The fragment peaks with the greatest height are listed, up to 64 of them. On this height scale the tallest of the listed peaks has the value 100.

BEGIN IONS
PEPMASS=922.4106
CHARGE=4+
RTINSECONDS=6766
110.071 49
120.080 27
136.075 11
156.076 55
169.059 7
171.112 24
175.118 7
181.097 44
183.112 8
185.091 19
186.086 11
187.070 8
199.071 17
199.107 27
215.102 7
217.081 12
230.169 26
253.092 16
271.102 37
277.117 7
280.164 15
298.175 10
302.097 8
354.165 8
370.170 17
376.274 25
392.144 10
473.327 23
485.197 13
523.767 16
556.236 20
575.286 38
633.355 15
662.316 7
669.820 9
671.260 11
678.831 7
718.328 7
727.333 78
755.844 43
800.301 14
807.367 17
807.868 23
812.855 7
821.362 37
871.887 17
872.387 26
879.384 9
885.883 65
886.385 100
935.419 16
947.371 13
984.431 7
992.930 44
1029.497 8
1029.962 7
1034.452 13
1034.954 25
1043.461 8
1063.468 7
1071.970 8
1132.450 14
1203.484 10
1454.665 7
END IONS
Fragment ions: y1 +H (156.076); y2 +D (271.102); y3 +V (370.170); y4 +D (485.197); y5 +A (556.236); y6 +D (671.260); y7 +E (800.301); y8 +F (947.371); y10 +GQ (1132.450); y11 +A (1203.484); b3 +[TMT6plex]-TED (575.286); b4 +S (662.316); b7++ +IRD (523.767); b9++ +YE (669.820); b10++ +D (727.333); b11++ +G (755.844); b12++ +M (821.362); b13++ +E (885.883); b14++ +V (935.419); b15++ +D (992.930); b16++ +T (1043.461); y2-H2O (253.092); b7-NH3 (1029.497); b10-H2O++ (718.328); b12-NH3++ (812.855); b16-H2O++ (1034.452); int. VA (171.112); int. TP-H2O (181.097); int. GQ (186.086); int. DA (187.070); int. DT-H2O (199.071); int. TP (199.107); int. VD (215.102); int. DT (217.081); int. FE (277.117); int. PTV-H2O (280.164); int. PTV (298.175); int. EDG (302.097); int. FED (392.144); immonium H (110.071); immonium F (120.080); immonium Y (136.075); whole tag (230.169); b13++ isotope (886.385); b16-H2O++ isotope (1034.954)
First choice: [TMT6plex]-TEDSIRDYEDGMEVDTTPTVAGQFEDADVDH
Certainty: 99%
Not ruled out: none in contention
Modified residues: a TMT 6/10/11-plex tag on the N-terminus
Formula: C151[13C]4H233N38[15N]O63S
Theoretical neutral mass: 3685.6053 Da
Share of listed intensity explained: 81%
Backbone bonds with an ion: 21 of 30
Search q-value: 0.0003
Protein: Methylosome subunit pICln (CLNS1A, P54105)
Residues: 207-237
Organism: Homo sapiens
Order not fixed by the main ion series: T1-D3, I5-D7, Y8-E9, T17-V20, G22-Q23

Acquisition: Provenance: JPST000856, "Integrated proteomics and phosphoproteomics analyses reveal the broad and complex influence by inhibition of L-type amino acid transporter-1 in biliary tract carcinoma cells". The origin of the sample is Homo sapiens. Recorded for this sample: strain: HuCCT1; material: biliary tract cancer cells; extract: whole proteome. The proteins had been digested by trypsin. Spectra were acquired on Q Exactive.